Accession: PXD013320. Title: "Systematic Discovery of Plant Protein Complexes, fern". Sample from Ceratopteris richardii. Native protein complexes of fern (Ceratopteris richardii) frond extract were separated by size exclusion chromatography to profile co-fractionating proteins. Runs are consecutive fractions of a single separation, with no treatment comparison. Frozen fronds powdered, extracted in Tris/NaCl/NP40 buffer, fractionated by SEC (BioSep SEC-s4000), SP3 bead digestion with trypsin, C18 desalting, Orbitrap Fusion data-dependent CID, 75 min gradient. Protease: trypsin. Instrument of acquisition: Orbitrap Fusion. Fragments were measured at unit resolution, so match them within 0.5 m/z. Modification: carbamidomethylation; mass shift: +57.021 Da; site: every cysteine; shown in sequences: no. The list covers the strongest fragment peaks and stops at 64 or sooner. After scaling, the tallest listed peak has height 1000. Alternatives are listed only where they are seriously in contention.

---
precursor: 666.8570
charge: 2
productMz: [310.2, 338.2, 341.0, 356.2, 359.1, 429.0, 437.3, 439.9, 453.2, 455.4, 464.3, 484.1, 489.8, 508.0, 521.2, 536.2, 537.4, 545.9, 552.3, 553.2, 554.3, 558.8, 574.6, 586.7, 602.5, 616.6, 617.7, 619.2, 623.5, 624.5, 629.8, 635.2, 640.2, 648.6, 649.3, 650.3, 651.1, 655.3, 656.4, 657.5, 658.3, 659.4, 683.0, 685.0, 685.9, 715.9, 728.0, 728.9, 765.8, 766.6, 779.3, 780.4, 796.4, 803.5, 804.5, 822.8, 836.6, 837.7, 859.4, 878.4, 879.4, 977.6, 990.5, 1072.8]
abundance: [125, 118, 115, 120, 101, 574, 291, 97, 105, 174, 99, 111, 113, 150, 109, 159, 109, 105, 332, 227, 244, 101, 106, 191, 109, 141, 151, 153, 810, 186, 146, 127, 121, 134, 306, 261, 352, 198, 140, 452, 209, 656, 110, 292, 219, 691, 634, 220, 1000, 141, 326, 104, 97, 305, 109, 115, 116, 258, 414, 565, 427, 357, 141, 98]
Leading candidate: ELIVVEEIM(+15.99)NK
Match probability: 0.99
Molecular formula: C58H101N13O20S; Calculated monoisotopic mass: 1331.7007 Da; Mass error: -0.9 ppm; Matched intensity: 19%; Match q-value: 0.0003; Residues whose order the peaks leave open: E1-L2, I8-K11
Peak annotations:
521.2: y4
650.3: y5
779.3: y6
878.4: y7
977.6: y8
545.9: y9^2
356.2: b3
554.3: b5
338.2: b3-H2O
536.2: b5-H2O
657.5: parent-H2O^2
780.4: y6 iso1